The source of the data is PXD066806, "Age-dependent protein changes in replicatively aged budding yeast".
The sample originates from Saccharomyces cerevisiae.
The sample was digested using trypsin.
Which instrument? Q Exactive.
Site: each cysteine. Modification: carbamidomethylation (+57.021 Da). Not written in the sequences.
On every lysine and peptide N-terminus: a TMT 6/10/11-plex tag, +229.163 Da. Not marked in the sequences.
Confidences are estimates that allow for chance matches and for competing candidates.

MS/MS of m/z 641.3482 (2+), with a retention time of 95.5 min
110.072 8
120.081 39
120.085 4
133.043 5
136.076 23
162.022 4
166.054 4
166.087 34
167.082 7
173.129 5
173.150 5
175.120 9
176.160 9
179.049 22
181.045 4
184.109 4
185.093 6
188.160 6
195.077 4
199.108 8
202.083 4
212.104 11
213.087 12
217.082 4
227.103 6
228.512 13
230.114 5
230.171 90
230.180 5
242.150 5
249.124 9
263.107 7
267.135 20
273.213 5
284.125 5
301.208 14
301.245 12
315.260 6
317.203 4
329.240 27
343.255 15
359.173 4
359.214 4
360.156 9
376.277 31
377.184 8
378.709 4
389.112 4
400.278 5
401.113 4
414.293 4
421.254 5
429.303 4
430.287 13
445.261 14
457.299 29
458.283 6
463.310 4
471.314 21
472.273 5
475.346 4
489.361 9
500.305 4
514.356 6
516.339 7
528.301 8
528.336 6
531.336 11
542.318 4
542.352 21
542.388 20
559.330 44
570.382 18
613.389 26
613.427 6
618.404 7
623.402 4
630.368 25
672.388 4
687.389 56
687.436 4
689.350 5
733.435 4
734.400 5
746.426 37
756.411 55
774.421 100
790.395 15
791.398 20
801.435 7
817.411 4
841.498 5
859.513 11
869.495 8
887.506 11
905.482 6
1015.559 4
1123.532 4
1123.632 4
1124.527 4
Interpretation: VTEAGSLQTF, very strong, 99%
Modified residues: only the fixed ones; Calculated mass: 1280.6815 Da; Matched intensity: 48%; Backbone bonds with an ion: 9 of 9; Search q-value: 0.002; Organism: Saccharomyces cerevisiae; Peptide ends: one end was not made by the enzyme; Order not shown by the fragments: none
Fragment matches: imm(F) at 120.081, y1+ at 166.087, intact tag at 230.171, y2-H2O+ at 249.124, y2+ at 267.135, a1+ at 301.245, b1+ at 329.240, y3-H2O+ at 377.184, b2+ at 430.287, a3+ at 531.336, b3+ at 559.330, b4+ at 630.368, b5+ at 687.389, a6+ at 746.426, b6-H2O+ at 756.411, b6+ at 774.421, a7+ at 859.513, b7-H2O+ at 869.495, b7+ at 887.506, b8+ at 1015.559